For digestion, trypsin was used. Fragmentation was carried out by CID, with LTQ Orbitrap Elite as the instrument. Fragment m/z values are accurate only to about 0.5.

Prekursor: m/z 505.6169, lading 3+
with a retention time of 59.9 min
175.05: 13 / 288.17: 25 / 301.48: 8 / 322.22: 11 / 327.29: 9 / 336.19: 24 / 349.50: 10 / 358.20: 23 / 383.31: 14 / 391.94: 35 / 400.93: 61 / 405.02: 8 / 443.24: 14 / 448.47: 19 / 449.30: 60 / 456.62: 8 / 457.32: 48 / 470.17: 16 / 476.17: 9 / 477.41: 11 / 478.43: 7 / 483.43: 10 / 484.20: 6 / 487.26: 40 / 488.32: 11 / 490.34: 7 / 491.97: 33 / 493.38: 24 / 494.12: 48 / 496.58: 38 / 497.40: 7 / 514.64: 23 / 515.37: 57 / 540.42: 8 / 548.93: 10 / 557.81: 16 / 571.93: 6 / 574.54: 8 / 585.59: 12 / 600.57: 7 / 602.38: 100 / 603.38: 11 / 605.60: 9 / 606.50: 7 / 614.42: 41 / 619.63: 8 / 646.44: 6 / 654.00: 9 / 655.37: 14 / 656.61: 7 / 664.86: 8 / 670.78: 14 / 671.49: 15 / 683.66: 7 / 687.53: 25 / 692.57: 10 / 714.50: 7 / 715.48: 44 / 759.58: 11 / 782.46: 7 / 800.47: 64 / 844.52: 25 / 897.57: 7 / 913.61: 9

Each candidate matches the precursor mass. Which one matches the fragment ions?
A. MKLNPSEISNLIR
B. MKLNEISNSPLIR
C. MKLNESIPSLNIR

The answer is A, MKLNPSEISNLIR. b and y ions that find a matching peak: 21 for A, 11 for B and 13 for C.

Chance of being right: 99%
Fragment assignments: 175.05 (y1), 288.17 (y2), 327.29 (b6-H2O(2+)), 336.19 (b6(2+)), 358.20 (y6(2+)), 383.31 (y3-H2O), 391.94 (b7-H2O(2+)), 400.93 (b7(2+)), 448.47 (b8-H2O(2+)), 457.32 (b8(2+)), 487.26 (b4), 488.32 (b4 isotope), 491.97 (b9-H2O(2+)), 515.37 (y4), 548.93 (b10-H2O(2+)), 557.81 (b10(2+)), 571.93 (y10(2+)), 602.38 (y5), 603.38 (y5 isotope), 605.60 (b11-H2O(2+)), 614.42 (b11(2+)), 670.78 (b12(2+)), 692.57 (y12(2+)), 715.48 (y6), 782.46 (b7-H2O), 800.47 (b7), 844.52 (y7), 913.61 (b8)